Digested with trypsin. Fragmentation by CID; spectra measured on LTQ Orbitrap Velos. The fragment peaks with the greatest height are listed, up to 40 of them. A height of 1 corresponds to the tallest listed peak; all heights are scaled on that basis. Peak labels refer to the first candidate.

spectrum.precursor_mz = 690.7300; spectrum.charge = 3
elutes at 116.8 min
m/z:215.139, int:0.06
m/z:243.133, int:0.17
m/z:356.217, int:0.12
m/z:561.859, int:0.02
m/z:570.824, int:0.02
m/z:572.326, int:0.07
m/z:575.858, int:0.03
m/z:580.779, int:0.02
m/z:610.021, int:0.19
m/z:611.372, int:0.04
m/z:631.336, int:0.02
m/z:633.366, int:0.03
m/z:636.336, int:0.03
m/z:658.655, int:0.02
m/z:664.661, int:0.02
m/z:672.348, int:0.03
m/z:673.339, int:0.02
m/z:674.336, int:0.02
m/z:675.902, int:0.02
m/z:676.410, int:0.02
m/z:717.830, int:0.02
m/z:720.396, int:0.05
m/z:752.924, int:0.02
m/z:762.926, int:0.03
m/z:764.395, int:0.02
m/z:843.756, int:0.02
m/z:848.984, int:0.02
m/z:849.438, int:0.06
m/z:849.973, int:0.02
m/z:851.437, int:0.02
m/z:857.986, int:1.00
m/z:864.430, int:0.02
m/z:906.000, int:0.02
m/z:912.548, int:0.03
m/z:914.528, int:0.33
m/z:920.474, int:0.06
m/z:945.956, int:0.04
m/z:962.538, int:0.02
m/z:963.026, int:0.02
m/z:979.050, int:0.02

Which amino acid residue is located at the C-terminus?
Lysine, written K.

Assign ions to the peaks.
mz,ion
215.139,a2
243.133,b2
356.217,b3
572.326,y15(3+)
575.858,b10(2+)
610.021,y16(3+)
611.372,b11(2+)
633.366,y5
675.902,b12(2+)
676.410,b12(2+) 13C
720.396,y6
752.924,y13(2+)
848.984,y15-H2O(2+)
849.438,y7
857.986,y15(2+)
906.000,b16(2+)
914.528,y16(2+)
920.474,y8
962.538,b17(2+)
979.050,y17(2+)

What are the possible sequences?
LEIPITLKELAESMEILK
Conf.: 99%